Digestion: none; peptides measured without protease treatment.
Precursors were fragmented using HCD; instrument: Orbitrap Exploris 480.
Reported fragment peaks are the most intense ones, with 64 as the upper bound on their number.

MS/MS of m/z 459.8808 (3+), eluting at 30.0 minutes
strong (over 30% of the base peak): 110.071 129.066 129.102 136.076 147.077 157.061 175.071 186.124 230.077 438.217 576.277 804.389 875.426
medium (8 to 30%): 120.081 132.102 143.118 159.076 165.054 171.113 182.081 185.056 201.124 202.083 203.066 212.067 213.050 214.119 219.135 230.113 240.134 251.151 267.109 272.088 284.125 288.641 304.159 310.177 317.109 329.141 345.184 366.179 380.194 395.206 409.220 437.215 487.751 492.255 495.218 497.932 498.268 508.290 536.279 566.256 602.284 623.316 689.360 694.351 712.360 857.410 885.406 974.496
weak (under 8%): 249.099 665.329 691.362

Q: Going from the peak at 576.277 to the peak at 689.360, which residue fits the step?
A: The residue mass of leucine or isoleucine (L/I) is 113.084, which matches the gap of 113.083.

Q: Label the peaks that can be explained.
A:
182.081 y1 +Y
310.177 y2 +K
576.277 y4 +HE
288.641 y4(2+)
689.360 y5 +L
345.184 y5(2+)
804.389 y6 +D
875.426 y7 +A
438.217 y7(2+)
974.496 y8 +V
487.751 y8(2+)
602.284 y10(2+) +DN
175.071 b2 +SS
857.410 y7-H2O
157.061 b2-H2O
272.088 b3-H2O
147.077 a2
143.118 internal VA-CO
171.113 internal VA
185.056 internal SD-H2O
186.124 internal NV-CO
202.083 internal DN-CO
203.066 internal SD
214.119 internal NV
230.077 internal DN
249.099 internal HE-H2O
251.151 internal LH
267.109 internal HE
317.109 internal SDN
366.179 internal DLH
380.194 internal LHE
395.206 internal HEK
437.215 internal ADLH
495.218 internal DLHE
508.290 internal LHEK
110.071 immonium H
136.076 immonium Y

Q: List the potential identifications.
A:
  SSDNVADLHEKY - very strong, 99%

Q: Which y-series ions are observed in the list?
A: y1, y2, y4, y5, y6, y7, y8 and y10.

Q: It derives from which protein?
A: Proteasome subunit beta type-5 (PSMB5, P28074, Homo sapiens), residues 247 to 258.